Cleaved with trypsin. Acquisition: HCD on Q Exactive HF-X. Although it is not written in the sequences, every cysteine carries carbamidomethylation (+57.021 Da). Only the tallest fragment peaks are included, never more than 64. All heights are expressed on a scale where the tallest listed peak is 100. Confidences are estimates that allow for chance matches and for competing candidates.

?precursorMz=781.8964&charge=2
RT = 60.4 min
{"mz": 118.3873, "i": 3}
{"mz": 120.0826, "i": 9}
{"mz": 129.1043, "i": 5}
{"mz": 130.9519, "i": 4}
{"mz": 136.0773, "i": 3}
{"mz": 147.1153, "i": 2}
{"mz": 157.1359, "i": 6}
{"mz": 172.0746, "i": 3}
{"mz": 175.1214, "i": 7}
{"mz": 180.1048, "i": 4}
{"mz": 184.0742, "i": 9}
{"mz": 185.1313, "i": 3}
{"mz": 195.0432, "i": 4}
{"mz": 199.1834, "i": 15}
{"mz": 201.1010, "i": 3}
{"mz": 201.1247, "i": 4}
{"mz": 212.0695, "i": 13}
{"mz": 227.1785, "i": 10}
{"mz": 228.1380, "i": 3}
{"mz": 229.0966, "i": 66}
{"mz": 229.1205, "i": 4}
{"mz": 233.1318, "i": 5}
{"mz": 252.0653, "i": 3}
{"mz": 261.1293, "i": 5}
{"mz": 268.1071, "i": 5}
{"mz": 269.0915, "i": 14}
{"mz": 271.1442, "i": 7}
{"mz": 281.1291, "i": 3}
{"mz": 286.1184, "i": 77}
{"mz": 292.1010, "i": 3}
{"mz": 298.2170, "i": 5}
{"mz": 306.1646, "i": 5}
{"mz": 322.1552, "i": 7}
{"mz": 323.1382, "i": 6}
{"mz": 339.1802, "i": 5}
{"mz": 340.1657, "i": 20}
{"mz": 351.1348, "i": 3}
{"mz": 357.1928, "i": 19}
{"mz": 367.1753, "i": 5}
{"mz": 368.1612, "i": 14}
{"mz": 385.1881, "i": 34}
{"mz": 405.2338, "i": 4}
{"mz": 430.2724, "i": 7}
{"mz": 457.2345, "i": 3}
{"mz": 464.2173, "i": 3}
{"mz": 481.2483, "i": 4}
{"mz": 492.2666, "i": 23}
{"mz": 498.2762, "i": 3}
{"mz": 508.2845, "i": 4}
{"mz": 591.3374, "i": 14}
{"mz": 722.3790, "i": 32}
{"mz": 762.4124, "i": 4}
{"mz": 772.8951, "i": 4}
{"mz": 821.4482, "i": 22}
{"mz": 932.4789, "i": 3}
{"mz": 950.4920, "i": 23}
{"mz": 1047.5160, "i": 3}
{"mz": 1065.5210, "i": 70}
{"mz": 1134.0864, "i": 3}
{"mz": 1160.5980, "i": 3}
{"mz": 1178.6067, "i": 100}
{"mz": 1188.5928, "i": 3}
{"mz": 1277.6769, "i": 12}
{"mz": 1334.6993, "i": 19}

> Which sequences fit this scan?
NNGVIDEVMVSVMR (99%)

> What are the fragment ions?
172.0746 = NG internal; 175.1214 = y1; 201.1010 = a2; 201.1247 = ID-28 internal; 212.0695 = b2-17; 229.0966 = b2; 229.1205 = ID internal; 268.1071 = b3-18; 269.0915 = b3-17; 271.1442 = NGV internal; 286.1184 = b3; 306.1646 = y2; 357.1928 = a4; 367.1753 = b4-18; 368.1612 = b4-17; 385.1881 = b4; 405.2338 = y3; 457.2345 = VIDE internal; 481.2483 = b5-17; 492.2666 = y4; 498.2762 = b5; 591.3374 = y5; 722.3790 = y6; 772.8951 = precursor-18^2; 821.4482 = y7; 932.4789 = y8-18; 950.4920 = y8; 1047.5160 = y9-18; 1065.5210 = y9; 1160.5980 = y10-18; 1178.6067 = y10; 1277.6769 = y11; 1334.6993 = y12

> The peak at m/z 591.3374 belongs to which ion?
At m/z 591.3374 the ion is y5, which denotes the last 5 residues (VSVMR), charge 1+.

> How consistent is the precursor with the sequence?
Calculation gives m/z 781.8869, hence an error of +12.1 ppm.